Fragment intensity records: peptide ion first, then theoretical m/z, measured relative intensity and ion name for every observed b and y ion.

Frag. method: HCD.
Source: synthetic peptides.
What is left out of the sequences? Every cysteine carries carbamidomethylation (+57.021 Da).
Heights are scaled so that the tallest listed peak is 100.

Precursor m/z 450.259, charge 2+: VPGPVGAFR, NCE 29
175.1190	2	y1
197.1284	9	b2
254.1499	3	b3
323.6872	32	y6++
351.2027	4	b4
352.1979	6	y7++
393.2245	2	y3
400.7243	100	y8++
450.2459	32	y4
549.3143	7	y5
646.3671	16	y6
703.3886	54	y7
800.4413	13	y8

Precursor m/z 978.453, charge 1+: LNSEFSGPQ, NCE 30
147.0764	9	y1
228.1343	11	b2
244.1292	100	y2
301.1506	41	y3
315.1663	7	b3
388.1827	24	y4
444.2089	8	b4
535.2511	20	y5
591.2773	3	b5
678.3093	3	b6
735.3308	5	b7

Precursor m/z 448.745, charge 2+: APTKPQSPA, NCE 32
169.0972	17	b2
187.1077	100	y2
270.1448	5	b3
274.1397	17	y3
355.6952	2	b7++
398.2398	4	b4
404.2216	10	b8++
413.2269	65	y8++
499.2511	25	y5
623.3511	6	b6
627.3461	15	y6
710.3832	30	b7
728.3937	36	y7
807.4359	2	b8
825.4465	9	y8

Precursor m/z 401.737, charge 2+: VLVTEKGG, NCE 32
133.0608	2	y2
213.1598	85	b2
261.1557	100	y3
312.2282	1	b3
390.1983	34	y4
491.2460	82	y5
590.3144	83	y6
703.3985	17	y7

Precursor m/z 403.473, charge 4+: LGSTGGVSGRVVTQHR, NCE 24
171.1128	13	b2
175.1190	4	y1
258.1448	2	b3
312.1779	3	y2
347.1967	4	y9+++
380.2195	2	y10+++
399.2267	9	y11+++
418.2338	6	y12+++
440.2365	4	y3
451.9164	12	y13+++
473.2354	3	b6
476.7754	12	y8++
480.9271	2	y14+++
499.9342	2	y15+++
520.2914	78	y9++
541.2841	6	y4
569.8256	12	y10++
598.3364	33	y11++
626.8471	100	y12++
640.3525	1	y5
677.3709	21	y13++

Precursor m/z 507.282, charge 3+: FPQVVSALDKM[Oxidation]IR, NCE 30
175.1190	13	y1
245.1284	23	b2
282.1703	13	y4++
288.2030	6	y2
339.6838	10	y5++
373.1870	10	b3
396.2258	13	y6++
431.7444	10	y7++
435.2384	19	y3
472.2554	6	b4
475.2604	48	y8++
524.7946	64	y9++
563.3334	29	y4
571.3239	6	b5
574.3288	100	y10++
638.3581	87	y11++
678.3604	48	y5
686.8845	68	y12++
729.3930	6	b7
791.4444	19	y6
862.4815	13	y7
949.5135	42	y8
1048.5819	29	y9
1147.6504	6	y10

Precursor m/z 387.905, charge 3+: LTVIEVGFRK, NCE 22
215.1390	22	b2
254.1555	1	y4++
303.6897	7	y5++
314.2074	3	b3
368.2110	7	y6++
424.7531	37	y7++
450.2823	2	y3
474.2873	100	y8++
507.3038	18	y4
508.3004	5	b9++
524.8111	100	y9++
606.3722	12	y5
735.4148	19	y6
848.4988	9	y7

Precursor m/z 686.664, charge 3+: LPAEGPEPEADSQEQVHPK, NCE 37
147.1128	13	y1
211.1441	19	b2
244.1656	97	y2
282.1812	11	b3
381.2245	42	y3
411.2238	15	b4
468.2453	21	b5
476.7460	4	y8++
480.2929	14	y4
534.2595	2	y9++
565.2980	5	b6
569.7780	3	y10++
608.3515	19	y5
634.2993	1	y11++
682.8257	22	y12++
694.3406	100	b7
737.3940	40	y6
791.3934	2	b8
795.8734	2	y14++
865.4526	15	y7
920.4360	26	b9
952.4847	26	y8
991.4731	5	b10
1067.5116	21	y9
1106.5000	10	b11
1138.5487	20	y10
1193.5321	3	b12
1267.5913	6	y11
1364.6440	14	y12
1493.6866	1	y13